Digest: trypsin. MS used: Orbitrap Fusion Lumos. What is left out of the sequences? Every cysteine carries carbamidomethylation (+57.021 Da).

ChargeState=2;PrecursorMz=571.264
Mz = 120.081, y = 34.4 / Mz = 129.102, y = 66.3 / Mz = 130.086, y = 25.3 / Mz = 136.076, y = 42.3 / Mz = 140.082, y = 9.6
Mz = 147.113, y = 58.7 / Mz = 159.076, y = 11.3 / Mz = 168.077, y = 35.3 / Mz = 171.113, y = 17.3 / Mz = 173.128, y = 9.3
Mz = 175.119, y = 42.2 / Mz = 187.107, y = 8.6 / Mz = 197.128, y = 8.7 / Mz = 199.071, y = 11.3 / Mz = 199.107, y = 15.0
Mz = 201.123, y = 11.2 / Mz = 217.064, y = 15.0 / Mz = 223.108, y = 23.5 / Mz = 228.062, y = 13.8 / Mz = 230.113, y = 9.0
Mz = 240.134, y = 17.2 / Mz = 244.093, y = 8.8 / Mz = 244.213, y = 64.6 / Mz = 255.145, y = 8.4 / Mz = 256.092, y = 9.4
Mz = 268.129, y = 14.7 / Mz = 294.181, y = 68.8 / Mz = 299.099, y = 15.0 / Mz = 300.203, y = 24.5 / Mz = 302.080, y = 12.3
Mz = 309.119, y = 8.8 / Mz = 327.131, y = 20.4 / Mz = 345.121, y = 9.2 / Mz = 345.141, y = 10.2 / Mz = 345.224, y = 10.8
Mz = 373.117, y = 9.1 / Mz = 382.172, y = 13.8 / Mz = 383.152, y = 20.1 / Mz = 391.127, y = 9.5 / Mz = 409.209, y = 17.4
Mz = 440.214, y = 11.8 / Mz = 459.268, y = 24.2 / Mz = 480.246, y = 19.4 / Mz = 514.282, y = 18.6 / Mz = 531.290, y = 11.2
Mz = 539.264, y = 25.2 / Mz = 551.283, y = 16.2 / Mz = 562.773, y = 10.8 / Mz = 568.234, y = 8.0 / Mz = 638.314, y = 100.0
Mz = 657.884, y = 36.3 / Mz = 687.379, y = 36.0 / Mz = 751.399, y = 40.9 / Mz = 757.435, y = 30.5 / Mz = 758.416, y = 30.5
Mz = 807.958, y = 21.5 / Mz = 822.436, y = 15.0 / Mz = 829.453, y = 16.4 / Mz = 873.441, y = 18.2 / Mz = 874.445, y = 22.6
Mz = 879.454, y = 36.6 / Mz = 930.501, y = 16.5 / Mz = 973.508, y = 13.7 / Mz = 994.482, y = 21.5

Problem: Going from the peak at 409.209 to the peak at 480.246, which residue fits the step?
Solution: gap=71.037; residue=alanine (A); residue mass=71.037

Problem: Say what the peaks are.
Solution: {"147.11": "y1", "294.18": "y2", "409.21": "y3", "480.25": "y4", "551.28": "y5", "638.31": "y6", "751.40": "y7", "822.44": "y8", "879.45": "y9", "994.48": "y10", "391.13": "b4", "129.10": "y1-H2O", "130.09": "y1-NH3", "199.07": "b2-CH4SO", "256.09": "b3-CH4SO", "302.08": "b3-H2O", "327.13": "b4-CH4SO", "373.12": "b4-H2O", "440.21": "b5-CH4SO", "539.26": "parent-CH4SO++", "230.11": "SAA internal", "244.09": "N(+0.98)GA internal", "345.14": "SAAD internal", "120.08": "imm(F)"}

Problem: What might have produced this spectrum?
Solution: M(+15.99)N(+0.98)GAISAADFK (confidence 99%)

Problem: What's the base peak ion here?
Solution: The peak at m/z 638.314 comes from y6, that is, the last 6 residues (SAADFK), charge 1+.